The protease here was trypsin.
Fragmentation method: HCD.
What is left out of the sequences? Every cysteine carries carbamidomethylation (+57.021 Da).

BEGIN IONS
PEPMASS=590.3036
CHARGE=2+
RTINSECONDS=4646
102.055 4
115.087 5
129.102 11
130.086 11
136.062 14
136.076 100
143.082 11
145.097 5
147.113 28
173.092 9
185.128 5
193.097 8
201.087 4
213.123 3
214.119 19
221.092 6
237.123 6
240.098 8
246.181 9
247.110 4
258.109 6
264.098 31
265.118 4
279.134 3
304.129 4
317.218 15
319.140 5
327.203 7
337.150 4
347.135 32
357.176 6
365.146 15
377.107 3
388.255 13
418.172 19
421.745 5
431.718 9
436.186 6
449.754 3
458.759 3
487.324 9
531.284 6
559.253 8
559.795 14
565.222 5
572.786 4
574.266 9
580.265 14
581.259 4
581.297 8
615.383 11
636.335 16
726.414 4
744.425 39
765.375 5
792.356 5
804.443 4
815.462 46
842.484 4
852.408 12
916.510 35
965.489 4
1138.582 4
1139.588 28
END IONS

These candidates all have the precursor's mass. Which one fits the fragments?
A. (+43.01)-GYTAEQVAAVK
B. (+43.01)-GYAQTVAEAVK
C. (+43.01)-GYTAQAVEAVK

A. Matched ions (b and y): 15 for A, 6 for B and 10 for C.

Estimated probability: 99%
Interpreted peaks: {"immonium E": 102.055, "int. AA-CO": 115.087, "y1-H2O": 129.102, "y1-NH3": 130.086, "immonium Y": 136.076, "int. AA": 143.082, "int. TA-CO": 145.097, "y1": 147.113, "int. TA": 173.092, "int. AE": 201.087, "int. YT-CO": 237.123, "int. EQ-H2O": 240.098, "y2": 246.181, "int. EQ": 258.109, "b2": 264.098, "int. YT": 265.118, "y3": 317.218, "a3": 337.150, "b3-H2O": 347.135, "int. EQV": 357.176, "b3": 365.146, "y4": 388.255, "b4-H2O": 418.172, "b4": 436.186, "y9-H2O^2": 449.754, "y9^2": 458.759, "y5": 487.324, "y10-H2O^2": 531.284, "b5": 565.222, "parent-H2O^2": 581.297, "y6": 615.383, "y7-H2O": 726.414, "y7": 744.425, "b7": 792.356, "y8": 815.462, "y9": 916.510}